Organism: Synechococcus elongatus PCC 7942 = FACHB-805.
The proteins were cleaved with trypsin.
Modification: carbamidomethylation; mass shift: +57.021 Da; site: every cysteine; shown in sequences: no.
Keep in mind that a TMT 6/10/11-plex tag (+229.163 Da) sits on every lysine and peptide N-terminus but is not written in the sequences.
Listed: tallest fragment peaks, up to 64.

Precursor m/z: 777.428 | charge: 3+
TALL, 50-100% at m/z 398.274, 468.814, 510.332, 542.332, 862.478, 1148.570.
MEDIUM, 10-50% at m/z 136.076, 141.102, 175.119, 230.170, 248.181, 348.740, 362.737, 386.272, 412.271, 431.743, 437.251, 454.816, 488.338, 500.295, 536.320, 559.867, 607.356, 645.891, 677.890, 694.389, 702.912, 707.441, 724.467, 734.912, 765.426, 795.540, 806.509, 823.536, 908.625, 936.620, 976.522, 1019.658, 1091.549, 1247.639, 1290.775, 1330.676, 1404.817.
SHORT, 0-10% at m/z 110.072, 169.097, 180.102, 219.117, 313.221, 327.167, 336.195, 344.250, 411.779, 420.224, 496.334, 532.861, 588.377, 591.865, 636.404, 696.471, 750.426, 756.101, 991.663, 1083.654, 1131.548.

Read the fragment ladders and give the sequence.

A neutral mass of 2329.262 Da follows from the precursor at m/z 777.428 with charge 3+.

The y-ion series, read from the C-terminus, with a start of 19.018 (water plus a proton):
y1 175.119: +156.101 = R
y3 437.251: +262.132 = maybe V + Y; order not shown
y4 536.320: +99.069 = V
y5 607.356: +71.036 = A
y6 694.389: +87.033 = S
y7 765.426: +71.037 = A
y8 862.478: +97.052 = P
y9 976.522: +114.044 = N
y10 1091.549: +115.027 = D
y11 1148.570: +57.021 = G
y12 1247.639: +99.069 = V
Whole peptide (MH+) minus the last y ion: 1082.63 = a gap, left open

Reading from the N-terminal end, the b series starts at a proton (1.007):
b1 386.272: +385.265 = R with the terminal +229.16
b 724.467: +338.195 = a gap, left open
b 823.536: +99.069 = V
b 936.620: +113.084 = L/I
b 1083.654: +147.034 = M(+15.99)

Sequence with mass gaps: R<338.195>VLM(ox)VGDNPASAV<262.132>R. L is written for L/I.

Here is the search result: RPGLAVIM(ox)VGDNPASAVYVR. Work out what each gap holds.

Gap 338.195 -> PGLA (338.195)
Gap 262.132 -> YV (262.132)
The peptide's calculated mass is 2329.278 Da.

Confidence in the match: 0.99
Fragment assignments: 862.478 [y8+] | 468.814 [b7++] | 1148.570 [y11+] | 542.332 [b8++] | 694.389 [y6+] | 175.119 [y1+] | 976.522 [y9+] | 412.271 [b6++] | 823.536 [b6+] | 765.426 [y7+] | 795.540 [a6+] | 1247.639 [y12+] | 908.625 [a7+] | 362.737 [b5++] | 230.170 [cleaved tag] | 607.356 [y5+] | 936.620 [b7+] | 437.251 [y3+] | 1330.676 [y13-CH4SO+] | 677.890 [b11++] | 707.441 [b5-NH3+] | 734.912 [b12++] | 536.320 [y4+] | 806.509 [b6-NH3+] | 724.467 [b5+] | 386.272 [b1+] | 1091.549 [y10+] | 1019.658 [b8-CH4SO+] | 1290.775 [b11-CH4SO+] | 136.076 [imm(Y)] | 141.102 [internal PA-CO] | 431.743 [y8++] | 1404.817 [b12-CH4SO+] | 169.097 [internal PA] | 1083.654 [b8+] | 756.101 [prec-CH4SO+++] | 1131.548 [y11-NH3+] | 420.224 [y3-NH3+] | 591.865 [b9++] | 327.167 [internal PASA] | 636.404 [b4-NH3+] | 696.471 [a5+]